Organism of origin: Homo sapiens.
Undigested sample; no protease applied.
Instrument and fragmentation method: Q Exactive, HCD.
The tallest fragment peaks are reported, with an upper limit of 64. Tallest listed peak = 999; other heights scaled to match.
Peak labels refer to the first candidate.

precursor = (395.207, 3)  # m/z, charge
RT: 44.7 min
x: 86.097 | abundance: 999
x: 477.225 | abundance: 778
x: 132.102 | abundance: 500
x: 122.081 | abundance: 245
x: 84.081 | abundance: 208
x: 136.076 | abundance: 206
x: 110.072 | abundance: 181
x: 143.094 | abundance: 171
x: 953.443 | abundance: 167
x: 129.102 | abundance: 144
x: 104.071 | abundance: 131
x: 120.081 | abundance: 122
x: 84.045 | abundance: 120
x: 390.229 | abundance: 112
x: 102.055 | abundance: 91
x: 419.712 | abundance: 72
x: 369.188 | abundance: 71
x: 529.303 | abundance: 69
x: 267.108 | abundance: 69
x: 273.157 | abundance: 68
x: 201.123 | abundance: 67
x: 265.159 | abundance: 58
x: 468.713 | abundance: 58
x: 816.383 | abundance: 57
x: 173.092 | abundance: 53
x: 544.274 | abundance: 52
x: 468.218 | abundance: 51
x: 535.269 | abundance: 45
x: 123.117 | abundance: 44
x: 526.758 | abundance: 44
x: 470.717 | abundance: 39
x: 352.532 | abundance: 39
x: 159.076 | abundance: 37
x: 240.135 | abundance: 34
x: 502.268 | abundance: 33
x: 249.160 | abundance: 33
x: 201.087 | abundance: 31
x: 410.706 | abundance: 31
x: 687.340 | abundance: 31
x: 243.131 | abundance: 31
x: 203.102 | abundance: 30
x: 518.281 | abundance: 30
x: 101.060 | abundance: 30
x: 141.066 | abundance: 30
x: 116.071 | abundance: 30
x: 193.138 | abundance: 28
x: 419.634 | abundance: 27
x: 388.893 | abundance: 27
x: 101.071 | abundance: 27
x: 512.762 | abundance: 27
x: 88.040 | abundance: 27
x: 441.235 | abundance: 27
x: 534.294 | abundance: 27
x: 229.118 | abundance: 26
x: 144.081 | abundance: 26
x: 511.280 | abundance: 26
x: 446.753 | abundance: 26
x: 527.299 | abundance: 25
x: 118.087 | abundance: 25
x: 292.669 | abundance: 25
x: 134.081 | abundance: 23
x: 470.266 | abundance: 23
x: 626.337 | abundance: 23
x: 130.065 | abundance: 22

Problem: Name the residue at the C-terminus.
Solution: Leucine or isoleucine (L/I)

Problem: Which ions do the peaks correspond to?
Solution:
132.102,y1
267.108,b2
369.188,b6 2+
419.712,b7 2+
953.443,b8
477.225,b8 2+
526.758,b9 2+
203.102,b3-H2O 2+
410.706,b7-H2O 2+
468.218,b8-H2O 2+
468.713,b8-NH3 2+
201.123,SL internal
84.045,immonium E-H2O
86.097,immonium L/I
88.040,immonium D
102.055,immonium E
110.072,immonium H

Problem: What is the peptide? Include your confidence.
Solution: HERSLNTDVL
Posterior probability: 99%

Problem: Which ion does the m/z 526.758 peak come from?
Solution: Identity of m/z 526.758: b9 2+ - the first 9 residues (HERSLNTDV), charge 2+.